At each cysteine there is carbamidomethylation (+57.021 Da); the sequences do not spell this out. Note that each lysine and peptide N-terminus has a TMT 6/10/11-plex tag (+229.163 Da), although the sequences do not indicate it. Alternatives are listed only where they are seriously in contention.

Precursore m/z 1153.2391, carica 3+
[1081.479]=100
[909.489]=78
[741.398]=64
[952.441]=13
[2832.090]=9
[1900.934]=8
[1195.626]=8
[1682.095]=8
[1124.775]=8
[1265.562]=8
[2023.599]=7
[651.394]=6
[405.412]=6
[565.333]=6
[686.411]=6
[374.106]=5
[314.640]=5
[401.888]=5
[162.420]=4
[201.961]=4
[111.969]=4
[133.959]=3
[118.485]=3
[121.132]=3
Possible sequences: {"FCTGGEAEPSPLGLLLSCGSGSAAPAPGVGQQR": "60%", "none of these": "40%"}
Precursor neutral mass: 3456.695 Da
Annotated peaks: 741.398 y7, 909.489 y9, 1195.626 y13, 952.441 b7, 1081.479 b8, 1265.562 b10, 565.333 internal PSPLGL

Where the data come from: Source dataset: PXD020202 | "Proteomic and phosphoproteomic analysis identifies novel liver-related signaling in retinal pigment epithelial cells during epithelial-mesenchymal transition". The sample originates from Homo sapiens. Experimental condition: strain: hiPSC-derived retinal pigment epithelium (from IMR-90 fibroblast iPSCs); material: cells. For digestion, trypsin was used. Spectra from Q Exactive. Fragment peaks have been charge-reduced to 1+ wherever their charge could be determined.